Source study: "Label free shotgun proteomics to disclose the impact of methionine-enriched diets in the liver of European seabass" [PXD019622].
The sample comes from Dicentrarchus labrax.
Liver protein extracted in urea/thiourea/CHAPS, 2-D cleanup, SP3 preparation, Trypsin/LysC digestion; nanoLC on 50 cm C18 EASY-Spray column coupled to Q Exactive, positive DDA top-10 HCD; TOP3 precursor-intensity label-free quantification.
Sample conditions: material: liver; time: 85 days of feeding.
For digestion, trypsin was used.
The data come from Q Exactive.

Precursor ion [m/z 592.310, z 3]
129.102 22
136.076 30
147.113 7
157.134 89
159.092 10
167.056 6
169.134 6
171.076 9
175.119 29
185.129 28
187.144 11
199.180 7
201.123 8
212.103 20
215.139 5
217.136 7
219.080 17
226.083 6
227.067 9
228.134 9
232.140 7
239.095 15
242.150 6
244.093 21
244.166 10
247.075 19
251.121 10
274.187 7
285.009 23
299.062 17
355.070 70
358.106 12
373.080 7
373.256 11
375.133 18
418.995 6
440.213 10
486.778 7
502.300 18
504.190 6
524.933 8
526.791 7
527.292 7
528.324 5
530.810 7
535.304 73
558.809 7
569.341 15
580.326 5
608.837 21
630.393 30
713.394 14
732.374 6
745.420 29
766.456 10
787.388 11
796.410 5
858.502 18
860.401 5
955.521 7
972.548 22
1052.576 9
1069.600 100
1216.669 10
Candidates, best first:
1. ALQDMFPNLDKEVVR (confidence 99%)
Modified residues: none
Elemental formula: C78H127N21O24S
Calculated mass: 1773.9084 Da
Intensity explained: 61%
Cleavages seen: 11 of 14
Protein match: Toll interacting protein (tollip, A0A8P4KDU9)
Protein's organism: Dicentrarchus labrax
Order not fixed by the main ion series: A1-L2, Q3-M5
Fragment matches: 1069.600 [y9] | 157.134 [a2] | 535.304 [y9^2+] | 630.393 [y5] | 745.420 [y6] | 175.119 [y1] | 185.129 [b2] | 972.548 [y8] | 608.837 [y10^2+] | 244.093 [internal QD] | 212.103 [internal PN] | 247.075 [internal DM] | 858.502 [y7] | 502.300 [y4] | 375.133 [internal QDM] | 219.080 [internal DM-CO] | 787.388 [y13-NH3^2+] | 373.256 [y3] | 1216.669 [y10] | 440.213 [internal PNLD] | 228.134 [internal NL] | 1052.576 [y9-NH3] | 486.778 [y8^2+] | 527.292 [y9-NH3^2+ M+1] | 955.521 [y8-NH3] | 274.187 [y2] | 526.791 [y9-NH3^2+] | 242.150 [internal LQ]